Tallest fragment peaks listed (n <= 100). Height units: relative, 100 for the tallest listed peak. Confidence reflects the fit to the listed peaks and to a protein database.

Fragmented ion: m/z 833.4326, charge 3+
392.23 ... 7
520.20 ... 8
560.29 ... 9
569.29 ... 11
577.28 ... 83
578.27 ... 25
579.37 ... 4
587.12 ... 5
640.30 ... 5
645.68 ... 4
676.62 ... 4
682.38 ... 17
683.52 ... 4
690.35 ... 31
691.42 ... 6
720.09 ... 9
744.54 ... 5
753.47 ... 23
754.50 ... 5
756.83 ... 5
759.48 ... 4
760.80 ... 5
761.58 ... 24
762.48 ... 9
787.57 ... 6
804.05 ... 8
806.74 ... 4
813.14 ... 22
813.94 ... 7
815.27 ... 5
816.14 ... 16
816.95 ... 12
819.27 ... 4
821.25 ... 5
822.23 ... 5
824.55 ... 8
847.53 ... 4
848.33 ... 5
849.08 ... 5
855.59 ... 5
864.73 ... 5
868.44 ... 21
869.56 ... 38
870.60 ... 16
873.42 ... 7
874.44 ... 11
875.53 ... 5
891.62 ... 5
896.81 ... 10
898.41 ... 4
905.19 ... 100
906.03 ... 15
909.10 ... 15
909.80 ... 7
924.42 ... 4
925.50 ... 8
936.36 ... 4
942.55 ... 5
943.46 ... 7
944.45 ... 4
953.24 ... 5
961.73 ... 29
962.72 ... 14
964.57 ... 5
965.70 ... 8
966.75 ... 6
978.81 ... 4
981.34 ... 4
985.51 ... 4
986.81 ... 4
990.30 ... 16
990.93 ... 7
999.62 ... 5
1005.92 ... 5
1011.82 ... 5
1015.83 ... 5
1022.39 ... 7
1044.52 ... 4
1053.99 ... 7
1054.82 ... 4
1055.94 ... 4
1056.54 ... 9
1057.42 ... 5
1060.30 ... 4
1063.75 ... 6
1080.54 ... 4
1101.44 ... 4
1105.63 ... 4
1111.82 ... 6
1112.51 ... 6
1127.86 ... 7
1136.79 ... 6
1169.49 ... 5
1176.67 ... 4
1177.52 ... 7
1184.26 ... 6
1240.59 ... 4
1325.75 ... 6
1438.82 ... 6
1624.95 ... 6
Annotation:
  392.23 y(3) +NMK
  520.20 y(4) +Q
  577.28 y(5) +G
  690.35 y(6) +L
  874.44 y(8) +LA
  787.57 y(15)^2
  816.14 y(16)^2 +G
  873.42 y(17)^2 +D
  909.10 y(18)^2 +A
  965.70 y(19)^2 +L
  569.29 b(6)
  682.38 b(7) +L
  753.47 b(8) +A
  868.44 b(9) +D
  925.50 b(10) +G
  1325.75 b(14)
  1438.82 b(15) +L
  720.09 b(15)^2
  813.14 b(17)^2 +GE
  869.56 b(18)^2 +L
  905.19 b(19)^2 +A
  961.73 b(20)^2 +L
  990.30 b(21)^2 +G
  1053.99 b(22)^2 +Q
  1176.67 b(24)^2 +NM
  560.29 y(5)-NH3
  985.51 y(9)-H2O
  804.05 b(17)-H2O^2
  578.27 y(5)+i
  683.52 b(7)+i
  691.42 y(6)+i
  754.50 b(8)+i
  875.53 y(8)+i
Leading candidate: IIAGDVLADGPSTDLGELALGQNMK 0.50 or ILAGDVLADGPSTDLGELALGQNMK 0.50
Neutral mass: 2497.276 Da

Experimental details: The study's record names Bathymodiolus thermophilus and Bathymodiolus azoricus. Proteolytic enzyme: trypsin. Expect fragment mass errors of up to 0.5 m/z.